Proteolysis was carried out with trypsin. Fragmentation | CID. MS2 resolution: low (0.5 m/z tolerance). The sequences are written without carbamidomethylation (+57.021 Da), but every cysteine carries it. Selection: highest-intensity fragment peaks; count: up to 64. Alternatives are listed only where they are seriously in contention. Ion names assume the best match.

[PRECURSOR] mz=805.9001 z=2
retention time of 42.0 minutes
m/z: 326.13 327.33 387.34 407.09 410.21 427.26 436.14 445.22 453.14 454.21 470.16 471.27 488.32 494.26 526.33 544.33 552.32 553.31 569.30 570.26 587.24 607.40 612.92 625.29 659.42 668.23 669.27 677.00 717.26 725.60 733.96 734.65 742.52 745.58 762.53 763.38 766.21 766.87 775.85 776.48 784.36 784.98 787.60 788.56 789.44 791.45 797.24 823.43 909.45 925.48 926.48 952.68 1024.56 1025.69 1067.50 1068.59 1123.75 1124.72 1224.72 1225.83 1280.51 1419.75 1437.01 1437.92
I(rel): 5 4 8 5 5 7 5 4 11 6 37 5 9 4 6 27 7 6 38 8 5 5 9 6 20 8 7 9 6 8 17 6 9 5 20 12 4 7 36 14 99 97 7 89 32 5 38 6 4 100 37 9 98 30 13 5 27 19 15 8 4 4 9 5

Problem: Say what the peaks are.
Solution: 544.33 y5, 659.42 y6 +D, 788.56 y7 +E, 925.48 y8 +H, 1024.56 y9 +V, 1123.75 y10 +V, 1224.72 y11 +T, 612.92 y11^2+, 677.00 y12^2+ +Q, 733.96 y13^2+ +N, 387.34 b3 +(+43.01)-TNQ, 488.32 b4 +T, 587.24 b5 +V, 823.43 b7 +VH, 952.68 b8 +E, 1067.50 b9 +D, 526.33 y5-H2O, 569.30 b5-H2O, 1419.75 b13-NH3, 797.24 parent-H2O^2+, 789.44 y7 M+1, 926.48 y8 M+1, 1025.69 y9 M+1, 1068.59 b9 M+1, 1124.72 y10 M+1, 1225.83 y11 M+1

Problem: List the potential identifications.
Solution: (+43.01)-TNQTVVHEDNAAIR
Confidence: strong

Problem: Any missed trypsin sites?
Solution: No missed cleavages.

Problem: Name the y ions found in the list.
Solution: y5, y6, y7, y8, y9, y10, y11, y12 and y13.

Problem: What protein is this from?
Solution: Large ribosomal subunit protein uL30 (rpmD, P19947), residues 31 to 44.

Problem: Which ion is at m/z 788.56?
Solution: The peak at m/z 788.56 is y7: the last 7 residues (EDNAAIR), charge 1+.